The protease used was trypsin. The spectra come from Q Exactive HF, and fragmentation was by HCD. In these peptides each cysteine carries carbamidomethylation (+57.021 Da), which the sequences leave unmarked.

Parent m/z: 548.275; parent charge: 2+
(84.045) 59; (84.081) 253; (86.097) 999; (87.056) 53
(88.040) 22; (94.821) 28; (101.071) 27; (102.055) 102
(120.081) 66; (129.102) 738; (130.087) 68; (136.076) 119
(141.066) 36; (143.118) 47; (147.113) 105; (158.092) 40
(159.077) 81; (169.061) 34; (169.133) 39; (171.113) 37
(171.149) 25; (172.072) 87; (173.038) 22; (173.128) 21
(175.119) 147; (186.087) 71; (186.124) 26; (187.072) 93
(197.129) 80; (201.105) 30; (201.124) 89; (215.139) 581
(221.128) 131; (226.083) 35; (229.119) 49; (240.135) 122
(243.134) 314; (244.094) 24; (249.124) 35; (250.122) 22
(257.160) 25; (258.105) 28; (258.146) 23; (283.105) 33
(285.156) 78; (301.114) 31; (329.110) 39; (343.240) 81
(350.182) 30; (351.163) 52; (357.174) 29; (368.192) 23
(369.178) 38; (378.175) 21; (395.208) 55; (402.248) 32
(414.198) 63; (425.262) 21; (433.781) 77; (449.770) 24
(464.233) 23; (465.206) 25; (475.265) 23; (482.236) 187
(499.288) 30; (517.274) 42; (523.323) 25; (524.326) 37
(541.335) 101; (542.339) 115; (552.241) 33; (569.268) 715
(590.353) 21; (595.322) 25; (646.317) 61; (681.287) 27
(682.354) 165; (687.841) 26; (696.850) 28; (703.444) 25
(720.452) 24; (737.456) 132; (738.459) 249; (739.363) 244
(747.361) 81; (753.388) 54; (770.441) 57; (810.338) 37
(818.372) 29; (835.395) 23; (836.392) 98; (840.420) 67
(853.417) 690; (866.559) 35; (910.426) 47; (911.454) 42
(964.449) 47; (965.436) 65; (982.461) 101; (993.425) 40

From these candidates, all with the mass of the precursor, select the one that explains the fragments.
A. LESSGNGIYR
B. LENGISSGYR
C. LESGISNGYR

It's B: LENGISSGYR. b and y ions matched in the spectrum: 4 for A, 10 for B and 5 for C.

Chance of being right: 0.99
Fragment annotation: imm E-18 = 84.045 | imm L/I = 86.097 | imm N = 87.056 | imm E = 102.055 | imm Y = 136.076 | int(GI-28) = 143.118 | y1-17 = 158.092 | int(GI) = 171.113 | int(NG) = 172.072 | int(IS-28) = 173.128 | y1 = 175.119 | int(IS) = 201.124 | a2 = 215.139 | int(EN-18) = 226.083 | int(GIS-18) = 240.135 | b2 = 243.134 | int(EN) = 244.094 | int(GIS) = 258.146 | int(ENG-18) = 283.105 | int(NGI) = 285.156 | int(ENG) = 301.114 | b3 = 357.174 | y3-17 = 378.175 | y3 = 395.208 | b4 = 414.198 | y4-17 = 465.206 | y4 = 482.236 | y5-17 = 552.241 | y5 = 569.268 | y6 = 682.354 | y8-17 = 836.392 | y8 = 853.417 | y9-18 = 964.449 | y9-17 = 965.436 | y9 = 982.461
Looks chimeric with: DAASASIYGSR (2+, m/z 549.26): b2 = 187.072 | y5 = 595.322 | y7 = 753.388 | y8 = 840.420 | y9 = 911.454